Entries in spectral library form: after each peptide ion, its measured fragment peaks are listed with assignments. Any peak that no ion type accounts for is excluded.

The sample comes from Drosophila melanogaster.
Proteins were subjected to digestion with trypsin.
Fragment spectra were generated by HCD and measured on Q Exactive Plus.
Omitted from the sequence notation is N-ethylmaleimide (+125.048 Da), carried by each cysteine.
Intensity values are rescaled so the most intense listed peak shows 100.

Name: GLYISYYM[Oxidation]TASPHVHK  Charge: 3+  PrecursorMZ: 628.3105
peak_mz=136.076; relInt=100; id=Y immonium / peak_mz=143.118; relInt=30; id=a(2) / peak_mz=147.113; relInt=8; id=y(1) / peak_mz=171.113; relInt=11; id=b(2) / peak_mz=201.124; relInt=6; id=internal IS /
peak_mz=223.108; relInt=9; id=internal SY-CO / peak_mz=235.119; relInt=9; id=internal PH / peak_mz=249.160; relInt=27; id=internal LY-CO / peak_mz=251.103; relInt=6; id=internal SY / peak_mz=266.161; relInt=5; id=y(2)-H2O /
peak_mz=277.155; relInt=7; id=internal LY / peak_mz=284.172; relInt=14; id=y(2) / peak_mz=334.176; relInt=23; id=b(3) / peak_mz=414.166; relInt=6; id=internal SYY / peak_mz=593.787; relInt=15; id=y(10)++ /
peak_mz=617.352; relInt=17; id=y(5) / peak_mz=675.319; relInt=8; id=y(11)++ / peak_mz=686.836; relInt=6; id=y(12)-CH4SO++ / peak_mz=704.384; relInt=13; id=y(6) / peak_mz=718.835; relInt=31; id=y(12)++ /
peak_mz=775.424; relInt=6; id=y(7) / peak_mz=860.415; relInt=6; id=b(7) / peak_mz=876.469; relInt=20; id=y(8) / peak_mz=1023.503; relInt=9; id=y(9) / peak_mz=1186.568; relInt=6; id=y(10)
Confidence: almost certain, 99%

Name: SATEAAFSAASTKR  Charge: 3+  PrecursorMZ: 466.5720
peak_mz=120.081; relInt=47; id=F immonium / peak_mz=131.082; relInt=100; id=a(2) / peak_mz=159.077; relInt=64; id=b(2) / peak_mz=175.119; relInt=70; id=y(1) / peak_mz=203.103; relInt=35; id=internal TE-CO /
peak_mz=231.098; relInt=40; id=internal TE / peak_mz=302.135; relInt=20; id=internal ATE / peak_mz=360.703; relInt=18; id=y(7)++ / peak_mz=434.238; relInt=34; id=y(8)++ / peak_mz=460.569; relInt=14; id=prec-H2O+++ /
peak_mz=469.757; relInt=24; id=y(9)++ / peak_mz=491.294; relInt=26; id=y(4) / peak_mz=505.275; relInt=62; id=y(10)++ / peak_mz=562.331; relInt=35; id=y(5) / peak_mz=569.797; relInt=27; id=y(11)++ /
peak_mz=620.320; relInt=37; id=y(12)++ / peak_mz=633.368; relInt=31; id=y(6) / peak_mz=720.400; relInt=59; id=y(7) / peak_mz=867.468; relInt=30; id=y(8) / peak_mz=938.505; relInt=17; id=y(9) /
peak_mz=1009.545; relInt=15; id=y(10)
Confidence: almost certain, 99%

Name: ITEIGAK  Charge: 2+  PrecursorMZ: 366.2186
peak_mz=74.061; relInt=4; id=T immonium / peak_mz=84.045; relInt=4; id=E-H2O immonium / peak_mz=84.081; relInt=10; id=K-NH3 immonium / peak_mz=86.097; relInt=100; id=L/I immonium / peak_mz=102.056; relInt=2; id=E immonium /
peak_mz=129.103; relInt=11; id=y(1)-H2O / peak_mz=130.087; relInt=4; id=y(1)-NH3 / peak_mz=147.113; relInt=6; id=y(1) / peak_mz=187.144; relInt=12; id=a(2) / peak_mz=197.129; relInt=3; id=b(2)-H2O /
peak_mz=201.123; relInt=2; id=y(2)-NH3 / peak_mz=215.139; relInt=10; id=b(2) / peak_mz=218.150; relInt=2; id=y(2) / peak_mz=275.171; relInt=6; id=y(3) / peak_mz=388.256; relInt=5; id=y(4) /
peak_mz=499.288; relInt=3; id=y(5)-H2O / peak_mz=517.299; relInt=12; id=y(5) / peak_mz=618.346; relInt=27; id=y(6)
Confidence: almost certain, 99%

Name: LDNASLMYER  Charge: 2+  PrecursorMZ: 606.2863
peak_mz=86.097; relInt=100; id=L/I immonium / peak_mz=87.056; relInt=12; id=N immonium / peak_mz=136.076; relInt=15; id=Y immonium / peak_mz=158.093; relInt=16; id=y(1)-NH3 / peak_mz=175.119; relInt=57; id=y(1) /
peak_mz=201.124; relInt=19; id=a(2) / peak_mz=229.118; relInt=15; id=b(2) / peak_mz=343.161; relInt=15; id=b(3) / peak_mz=467.225; relInt=23; id=y(3) / peak_mz=598.265; relInt=21; id=y(4) /
peak_mz=711.349; relInt=21; id=y(5) / peak_mz=798.381; relInt=53; id=y(6) / peak_mz=869.419; relInt=19; id=y(7) / peak_mz=983.461; relInt=22; id=y(8) / peak_mz=1098.483; relInt=13; id=y(9)
Confidence: highly likely, 90%